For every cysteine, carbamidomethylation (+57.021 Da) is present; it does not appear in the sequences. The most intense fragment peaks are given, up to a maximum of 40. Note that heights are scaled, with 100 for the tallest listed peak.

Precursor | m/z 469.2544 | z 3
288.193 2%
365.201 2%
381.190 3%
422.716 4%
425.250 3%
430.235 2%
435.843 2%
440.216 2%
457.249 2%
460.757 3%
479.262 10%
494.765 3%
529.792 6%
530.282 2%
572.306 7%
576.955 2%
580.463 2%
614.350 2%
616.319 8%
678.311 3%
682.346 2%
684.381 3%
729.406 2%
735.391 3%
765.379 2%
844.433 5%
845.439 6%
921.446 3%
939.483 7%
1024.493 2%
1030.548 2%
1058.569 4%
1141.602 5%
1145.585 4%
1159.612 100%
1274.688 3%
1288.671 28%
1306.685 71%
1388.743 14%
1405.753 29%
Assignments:
y4: 479.262
y5: 616.319
y6: 729.406
y6++: 365.201
y7: 844.433
y7++: 422.716
y8: 1058.569
y8++: 529.792
y9: 1159.612
y10: 1306.685
y9-H2O: 1141.602
y10-H2O: 1288.671
p: 1405.753
Sequence: VFTK(hib)DIHGQFK (prob. 0.90)
PTMs: hydroxyisobutyrylation on K4; Formula: C66H100N16O18; Precursor mass error: +0.9 ppm; Explained intensity: 75%; Bonds covered: 7 of 10; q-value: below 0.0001; Precursor neutral mass: 1404.741 Da

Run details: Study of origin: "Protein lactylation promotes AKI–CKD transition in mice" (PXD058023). The biological material was derived from Mus musculus. Sample details: material: kidney. Digestion enzyme: trypsin. Run on timsTOF Pro. Peaks come from MaxQuant's processed lists, in which most multiply charged fragments are given as 1+.